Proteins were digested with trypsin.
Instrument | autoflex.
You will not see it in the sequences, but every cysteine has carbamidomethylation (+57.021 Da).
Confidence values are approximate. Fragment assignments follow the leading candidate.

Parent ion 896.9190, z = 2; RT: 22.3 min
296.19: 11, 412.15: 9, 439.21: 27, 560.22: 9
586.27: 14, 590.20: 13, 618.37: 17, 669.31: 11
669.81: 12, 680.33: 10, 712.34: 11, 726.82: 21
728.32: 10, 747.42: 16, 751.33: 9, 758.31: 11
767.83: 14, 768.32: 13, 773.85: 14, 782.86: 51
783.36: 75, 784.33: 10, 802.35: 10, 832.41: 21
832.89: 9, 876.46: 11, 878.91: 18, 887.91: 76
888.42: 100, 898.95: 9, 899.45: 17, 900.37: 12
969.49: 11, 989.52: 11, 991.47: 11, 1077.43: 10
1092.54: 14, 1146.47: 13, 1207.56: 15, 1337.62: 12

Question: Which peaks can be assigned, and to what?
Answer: 618.37 (y(5)), 747.42 (y(6) +E), 876.46 (y(7) +E), 991.47 (y(8) +D), 1092.54 (y(9) +T), 1207.56 (y(10) +D), 782.86 (y(13)²⁺ +LDE), 586.27 (b(5)), 802.35 (b(7) +DT), 773.85 (y(13)-H2O²⁺), 439.21 (b(4)-H2O), 784.33 (b(7)-H2O), 758.31 (b(13)-H2O²⁺), 887.91 (precursor-H2O²⁺), 888.42 (precursor-NH3²⁺), 783.36 (y(13)²⁺ isotope)

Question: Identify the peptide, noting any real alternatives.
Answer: EVLDEDTDEEKETLK
ID confidence: very strong, 99%
Could also be: none in contention

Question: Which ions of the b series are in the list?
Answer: b5 and b7.

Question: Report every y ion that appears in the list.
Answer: y5, y6, y7, y8, y9, y10 and y13.